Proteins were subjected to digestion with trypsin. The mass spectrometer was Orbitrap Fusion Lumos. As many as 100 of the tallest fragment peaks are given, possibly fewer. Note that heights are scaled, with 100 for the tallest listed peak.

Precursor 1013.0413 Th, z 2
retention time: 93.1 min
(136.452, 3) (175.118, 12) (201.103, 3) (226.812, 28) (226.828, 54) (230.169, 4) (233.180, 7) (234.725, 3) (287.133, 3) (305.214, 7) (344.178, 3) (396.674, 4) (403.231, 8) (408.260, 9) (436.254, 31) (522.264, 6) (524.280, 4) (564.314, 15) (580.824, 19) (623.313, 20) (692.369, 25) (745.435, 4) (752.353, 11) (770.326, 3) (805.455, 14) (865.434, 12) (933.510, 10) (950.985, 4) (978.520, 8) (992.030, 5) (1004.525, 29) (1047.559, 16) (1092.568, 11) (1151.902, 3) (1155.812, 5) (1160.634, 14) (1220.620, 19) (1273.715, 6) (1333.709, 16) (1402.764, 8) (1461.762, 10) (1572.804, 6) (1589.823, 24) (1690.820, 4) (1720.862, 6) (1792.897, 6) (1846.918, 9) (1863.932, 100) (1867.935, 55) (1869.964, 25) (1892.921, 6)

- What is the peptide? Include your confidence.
  (tmtpro)-MQQLQNIIETAFER
Conf.: firm, 99%
Alternatives: none found

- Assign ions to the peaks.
  y1 at 175.118, y2-NH3 at 287.133, whole tag at 305.214, internal IET at 344.178, a1 at 408.260, b1 at 436.254, y4 at 522.264, b2 at 564.314, y5 at 623.313, b3 at 692.369, y6 at 752.353, b4 at 805.455, y7 at 865.434, b5 at 933.510, y8 at 978.520, precursor-NH3²⁺ at 1004.525, b6 at 1047.559, y9 at 1092.568, b7 at 1160.634, y10 at 1220.620, b8 at 1273.715, y11 at 1333.709, b9 at 1402.764, y12 at 1461.762, y13-NH3 at 1572.804, y13 at 1589.823

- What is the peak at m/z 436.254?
  The ion at m/z 436.254 is b1, corresponding to the first residue (M), charge 1+.